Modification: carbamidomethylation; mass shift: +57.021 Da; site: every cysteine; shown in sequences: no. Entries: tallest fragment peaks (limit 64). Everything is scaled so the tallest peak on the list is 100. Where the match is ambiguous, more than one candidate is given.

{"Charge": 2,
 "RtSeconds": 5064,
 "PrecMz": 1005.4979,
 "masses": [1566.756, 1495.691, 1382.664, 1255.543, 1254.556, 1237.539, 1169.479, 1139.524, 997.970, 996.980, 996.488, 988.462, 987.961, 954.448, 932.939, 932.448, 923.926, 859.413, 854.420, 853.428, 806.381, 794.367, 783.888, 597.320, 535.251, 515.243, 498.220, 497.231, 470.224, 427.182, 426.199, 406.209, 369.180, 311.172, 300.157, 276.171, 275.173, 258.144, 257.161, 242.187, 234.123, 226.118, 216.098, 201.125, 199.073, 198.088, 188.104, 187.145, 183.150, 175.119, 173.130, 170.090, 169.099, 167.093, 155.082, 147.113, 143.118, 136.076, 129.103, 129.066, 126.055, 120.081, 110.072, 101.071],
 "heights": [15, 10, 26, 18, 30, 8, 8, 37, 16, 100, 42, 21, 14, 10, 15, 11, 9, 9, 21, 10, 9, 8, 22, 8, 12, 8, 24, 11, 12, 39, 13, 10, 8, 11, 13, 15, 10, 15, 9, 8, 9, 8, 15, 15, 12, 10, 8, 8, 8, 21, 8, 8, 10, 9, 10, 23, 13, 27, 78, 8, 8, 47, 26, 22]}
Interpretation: QSIDALKDWFRDEMQK, 99%
Mods: none
Calculated monoisotopic mass: 2008.9677 Da
Mass error: +6.8 ppm
Explained intensity: 72%
Backbone bonds with an ion: 11 of 15
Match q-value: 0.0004
Protein: Eukaryotic translation initiation factor 5B (EIF5B, O60841)
Residues: 1189-1204
Organism: Homo sapiens
Neutral mass: 2008.981 Da
Residues whose order the peaks leave open: Q1-S2, I3-D4, W9-F10, R11-D12
Ion assignments: {"147.113": "y1", "275.173": "y2", "406.209": "y3", "535.251": "y4", "806.381": "y6", "1139.524": "y8", "1254.556": "y9", "1382.664": "y10", "1566.756": "y12", "783.888": "y12++", "216.098": "b2", "515.243": "b5", "932.448": "b15++", "129.103": "y1-H2O", "257.161": "y2-H2O", "258.144": "y2-NH3", "1237.539": "y9-NH3", "932.939": "y15-NH3++", "198.088": "b2-H2O", "199.073": "b2-NH3", "311.172": "b3-H2O", "426.199": "b4-H2O", "427.182": "b4-NH3", "497.231": "b5-H2O", "498.220": "b5-NH3", "853.428": "b8-H2O", "854.420": "b8-NH3", "794.367": "b13-NH3++", "859.413": "b14-H2O++", "923.926": "b15-NH3++", "101.071": "a1", "188.104": "a2", "996.488": "precursor-H2O++", "996.980": "precursor-NH3++", "173.130": "SI-CO internal", "201.125": "SI internal", "242.187": "LK internal", "300.157": "IDA internal", "120.081": "immonium F"}

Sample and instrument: Species listed for the study: Escherichia coli and Homo sapiens. The study presents Orthogonal Organic Phase Separation (OOPS), a method that enriches RNA-binding proteins from the interface of an acid guanidinium-phenol-chloroform extraction, for proteomics. It is applied to human cell lines and E. coli, including UV-crosslinked versus non-crosslinked samples and a cell-cycle arrest model. The sample: strain: HEK-293; material: cells; method: Q Exactive, data-dependent HCD, unlabeled. For digestion, trypsin was used. MS2 fragmentation method: HCD.